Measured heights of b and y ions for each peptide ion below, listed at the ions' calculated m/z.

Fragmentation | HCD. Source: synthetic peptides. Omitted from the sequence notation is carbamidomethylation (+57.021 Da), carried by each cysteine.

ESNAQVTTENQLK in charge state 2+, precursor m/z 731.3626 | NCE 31
[147.113,7] y1
[217.082,6] b2
[260.197,8] y2
[331.125,15] b3
[388.255,6] y3
[402.162,16] b4
[502.298,13] y4
[530.221,9] b5
[629.289,5] b6
[631.341,12] y5
[732.389,30] y6
[833.436,100] y7
[932.505,69] y8
[1060.563,27] y9
[1131.600,14] y10
[1245.643,3] y11

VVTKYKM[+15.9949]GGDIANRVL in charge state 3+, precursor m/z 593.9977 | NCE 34
[132.102,4] y1
[199.144,65] b2
[286.679,1] y5 2+
[300.192,8] b3
[343.221,2] y6 2+
[387.271,7] y3
[428.287,2] b4
[501.314,36] y4
[531.274,3] y10 2+
[548.279,9] b10 2+
[572.352,100] y5
[591.350,8] b5
[595.322,24] y11 2+
[604.821,1] b11 2+
[676.853,49] y12 2+
[685.436,51] y6
[719.445,2] b6
[740.901,29] y13 2+
[775.411,3] b14 2+
[791.424,90] y14 2+
[800.462,18] y7
[840.959,16] y15 2+
[857.484,12] y8
[914.505,54] y9
[980.523,3] b9
[1061.541,23] y10
[1095.550,1] b10
[1189.636,7] y11
[1352.699,6] y12

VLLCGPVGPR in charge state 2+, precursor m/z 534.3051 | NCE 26
[175.119,1] y1
[213.160,82] b2
[272.172,2] y2
[326.244,15] b3
[329.193,12] y3
[371.687,14] y7 2+
[428.229,57] y8 2+
[484.771,13] y9 2+
[486.274,4] b4
[525.314,15] y5
[543.296,2] b5
[582.336,66] y6
[739.417,2] b7
[742.366,93] y7
[855.451,100] y8
[968.535,7] y9

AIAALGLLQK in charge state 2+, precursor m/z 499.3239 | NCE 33
[147.113,7] y1
[185.128,53] b2
[256.166,30] b3
[275.171,13] y2
[327.203,13] b4
[336.226,2] y6 2+
[388.255,16] y3
[501.340,5] y4
[558.361,43] y5
[671.445,35] y6
[742.482,34] y7
[813.519,100] y8

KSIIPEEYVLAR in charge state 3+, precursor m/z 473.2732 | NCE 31
[175.119,21] y1
[216.134,3] b2
[229.658,5] y4 2+
[246.156,26] y2
[270.181,3] b5 2+
[311.190,3] y5 2+
[329.218,7] b3
[359.240,100] y3
[442.302,63] b4
[458.309,77] y4
[480.755,1] b8 2+
[488.759,12] y8 2+
[539.355,8] b5
[621.372,70] y5
[668.398,27] b6
[750.414,34] y6
[797.440,43] b7
[879.457,10] y7
[960.504,18] b8
[976.510,2] y8
[1059.572,3] b9

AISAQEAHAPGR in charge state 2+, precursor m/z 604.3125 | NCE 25
[175.119,3] y1
[185.128,15] b2
[232.140,2] y2
[272.160,9] b3
[329.193,62] y3
[343.198,3] b4
[400.230,38] y4
[433.217,5] y8 2+
[468.736,17] y9 2+
[471.256,5] b5
[512.252,100] y10 2+
[537.289,28] y5
[568.794,7] y11 2+
[600.299,7] b6
[608.326,25] y6
[671.336,6] b7
[737.369,25] y7
[808.395,24] b8
[865.427,22] y8
[879.432,45] b9
[936.465,10] y9
[1023.497,35] y10